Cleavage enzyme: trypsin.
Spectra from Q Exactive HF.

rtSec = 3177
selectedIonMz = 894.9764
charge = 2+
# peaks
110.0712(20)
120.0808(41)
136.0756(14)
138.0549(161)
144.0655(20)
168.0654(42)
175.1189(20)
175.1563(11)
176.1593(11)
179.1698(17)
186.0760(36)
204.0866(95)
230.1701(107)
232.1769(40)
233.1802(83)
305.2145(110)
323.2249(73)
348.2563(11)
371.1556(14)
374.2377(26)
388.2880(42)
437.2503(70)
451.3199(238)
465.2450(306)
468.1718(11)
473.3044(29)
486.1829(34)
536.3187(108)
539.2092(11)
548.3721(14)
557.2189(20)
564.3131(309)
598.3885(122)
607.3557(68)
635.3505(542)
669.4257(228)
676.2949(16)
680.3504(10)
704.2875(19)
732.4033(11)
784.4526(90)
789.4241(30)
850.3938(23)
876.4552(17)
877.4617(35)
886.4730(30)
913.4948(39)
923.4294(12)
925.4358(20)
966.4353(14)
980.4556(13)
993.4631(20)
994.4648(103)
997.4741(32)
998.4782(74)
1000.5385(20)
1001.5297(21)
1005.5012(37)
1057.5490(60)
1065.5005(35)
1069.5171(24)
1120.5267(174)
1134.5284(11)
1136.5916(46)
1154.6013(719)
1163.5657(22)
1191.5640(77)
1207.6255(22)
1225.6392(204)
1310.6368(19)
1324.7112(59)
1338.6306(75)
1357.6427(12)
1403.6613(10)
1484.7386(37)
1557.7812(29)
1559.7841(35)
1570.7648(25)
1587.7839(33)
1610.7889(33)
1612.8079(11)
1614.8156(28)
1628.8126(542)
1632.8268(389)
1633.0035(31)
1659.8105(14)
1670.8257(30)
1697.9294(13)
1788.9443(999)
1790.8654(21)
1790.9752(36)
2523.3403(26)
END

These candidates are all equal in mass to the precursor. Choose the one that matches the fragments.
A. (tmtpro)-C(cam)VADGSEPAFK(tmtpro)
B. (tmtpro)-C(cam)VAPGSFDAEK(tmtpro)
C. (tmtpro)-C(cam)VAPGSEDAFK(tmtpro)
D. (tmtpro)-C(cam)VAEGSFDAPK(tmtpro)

Answer: C ((tmtpro)-C(cam)VAPGSEDAFK(tmtpro)).

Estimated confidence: very strong
Peak annotations: 120.0808 = Imm-F, 305.2145 = whole tag, 371.1556 = int. PGSE, 437.2503 = a1, 451.3199 = y1, 465.2450 = b1, 486.1829 = int. PGSED, 536.3187 = a2, 557.2189 = int. PGSEDA, 564.3131 = b2, 598.3885 = y2, 607.3557 = a3, 635.3505 = b3, 669.4257 = y3, 732.4033 = b4, 784.4526 = y4, 789.4241 = b5, 876.4552 = b6, 913.4948 = y5, 1005.5012 = b7, 1057.5490 = y7, 1120.5267 = b8, 1136.5916 = y8-H2O, 1154.6013 = y8, 1163.5657 = a9, 1191.5640 = b9, 1207.6255 = y9-H2O, 1225.6392 = y9, 1310.6368 = a10, 1324.7112 = y10, 1338.6306 = b10, 1788.9443 = prec